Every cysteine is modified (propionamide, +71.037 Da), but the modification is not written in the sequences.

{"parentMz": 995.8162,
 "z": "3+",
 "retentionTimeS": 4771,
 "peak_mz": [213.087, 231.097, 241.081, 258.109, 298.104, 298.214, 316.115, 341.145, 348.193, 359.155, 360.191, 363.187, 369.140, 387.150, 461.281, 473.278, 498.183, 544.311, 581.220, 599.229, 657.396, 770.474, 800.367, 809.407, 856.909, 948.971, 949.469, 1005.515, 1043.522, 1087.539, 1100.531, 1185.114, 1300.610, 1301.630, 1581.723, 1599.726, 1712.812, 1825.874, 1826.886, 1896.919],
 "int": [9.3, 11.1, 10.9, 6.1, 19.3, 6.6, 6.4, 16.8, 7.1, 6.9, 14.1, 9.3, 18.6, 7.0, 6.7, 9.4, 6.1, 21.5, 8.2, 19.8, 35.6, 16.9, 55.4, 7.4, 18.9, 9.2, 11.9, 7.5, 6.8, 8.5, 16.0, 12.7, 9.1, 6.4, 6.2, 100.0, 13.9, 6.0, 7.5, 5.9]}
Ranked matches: {"EEGAETPVYLALLPSDAEGPHGEFISEK": "fairly high, 90%"}
Modifications: none
Chemical formula: C133H201N31O47
Backbone bonds with an ion: 13 of 27
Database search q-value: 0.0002
From protein: Carbonyl reductase [NADPH] 1 (CBR1, Q3SZD7)
Species: Bos taurus
Termini: one end was not made by the enzyme
Stretches of unproven order: E1-G3, E5-T6, P7-Y9, P14-D16, A17-E18, P20-H21, G22-I25, S26-K28
Assigned peaks: 231.097 [a2] | 241.081 [b2-H2O] | 258.109 [int(EGA)] | 298.104 [b3-H2O] | 298.214 [int(LAL)] | 316.115 [b3] | 348.193 [int(YLA)] | 359.155 [a4] | 360.191 [int(PVY)] | 363.187 [y3] | 369.140 [b4-H2O] | 387.150 [b4] | 473.278 [int(PVYL)] | 498.183 [b5-H2O] | 544.311 [int(PVYLA)] | 599.229 [b6-H2O] | 657.396 [int(PVYLAL)] | 800.367 [y15^2+] | 809.407 [y7] | 856.909 [y16^2+] | 948.971 [y18^2+] | 949.469 [y18^2+ iso1] | 1005.515 [y19^2+] | 1043.522 [y9] | 1100.531 [y10] | 1185.114 [y22^2+] | 1300.610 [y12] | 1581.723 [y15-H2O] | 1599.726 [y15] | 1712.812 [y16] | 1825.874 [y17] | 1826.886 [y17 iso1] | 1896.919 [y18]

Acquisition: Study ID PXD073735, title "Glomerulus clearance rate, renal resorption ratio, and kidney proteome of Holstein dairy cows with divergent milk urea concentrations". The sample derives from Bos taurus. Conditions of this sample: strain: German Holstein; material: kidney cortex and medulla; medium: total mixed ration, 15% crude protein. Digestion was done with trypsin. Instrument for these spectra: Q Exactive HF.